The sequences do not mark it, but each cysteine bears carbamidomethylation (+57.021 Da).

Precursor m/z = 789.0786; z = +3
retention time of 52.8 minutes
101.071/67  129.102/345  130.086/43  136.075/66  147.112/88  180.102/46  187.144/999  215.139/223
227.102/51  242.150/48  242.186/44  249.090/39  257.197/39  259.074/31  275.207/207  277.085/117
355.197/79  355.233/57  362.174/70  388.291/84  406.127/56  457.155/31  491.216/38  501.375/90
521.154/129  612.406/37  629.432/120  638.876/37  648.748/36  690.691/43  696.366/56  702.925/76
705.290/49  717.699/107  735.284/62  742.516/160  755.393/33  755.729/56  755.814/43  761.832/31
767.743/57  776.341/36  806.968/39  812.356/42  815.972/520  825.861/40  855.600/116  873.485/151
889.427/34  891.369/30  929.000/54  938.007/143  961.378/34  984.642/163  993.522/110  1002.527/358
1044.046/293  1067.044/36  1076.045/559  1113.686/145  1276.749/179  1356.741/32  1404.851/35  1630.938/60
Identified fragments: y1 +K 147.112 | y2 +K 275.207 | y3 +I 388.291 | y4 +L 501.375 | y5 +Q 629.432 | y6 +L 742.516 | y7 +L 855.600 | y8 +E 984.642 | y9 +E 1113.686 | y10 +Y 1276.749 | y10^2+ 638.876 | y11 +K 1404.851 | y11^2+ 702.925 | y13 +PE 1630.938 | y13^2+ 815.972 | y14^2+ +D 873.485 | y15^2+ +E 938.007 | y16^2+ +E 1002.527 | y17^2+ +M(ox) 1076.045 | y17^3+ 717.699 | y18^3+ +L 755.393 | b2 +TL 215.139 | b3 +M(ox) 362.174 | b4 +E 491.216 | b6 +ED 735.284 | b8 +PE 961.378 | b12^2+ 755.814 | b13^2+ +L 812.356 | y1-H2O 129.102 | y1-NH3 130.086 | y2-H2O 257.197 | y5-NH3 612.406 | y13-H2O^2+ 806.968 | y15-H2O^2+ 929.000 | y16-H2O^2+ 993.522 | y17-CH4SO^2+ 1044.046 | y17-H2O^2+ 1067.044 | a2 187.144 | precursor-CH4SO^3+ 767.743 | internal PE 227.102 | internal LQ 242.150 | internal IK 242.186 | internal M(ox)E-CO 249.090 | internal M(ox)E-H2O 259.074 | internal M(ox)E 277.085 | internal PEK 355.197 | internal LLQ 355.233 | internal M(ox)EE 406.127 | internal M(ox)EED 521.154 | internal PEKYEE 776.341 | immonium Q 101.071 | immonium Y 136.075 | y18^3+ iso1 755.729
Suggested sequence: TLM(ox)EEDPEKYEELLQLIKK - almost certain
Mods: oxidation on M3
Monoisotopic mass: 2364.2134 Da
Precursor error: +0.2 ppm
Intensity explained: 94%
Bonds covered: 17 of 18
Protein match: NADPH-dependent 3-demethoxyubiquinone 3-hydroxylase, mitochondrial (COQ7, Q99807)
Organism: Homo sapiens
Order taken from the database: P7-E8

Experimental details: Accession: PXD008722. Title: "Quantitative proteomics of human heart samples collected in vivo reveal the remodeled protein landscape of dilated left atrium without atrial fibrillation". Species: Homo sapiens. Conditions of this sample: material: right atrium biopsy; clinical group: mitral valve regurgitation; fraction: 8. Digested with trypsin. Spectra from Q Exactive, fragmentation method HCD.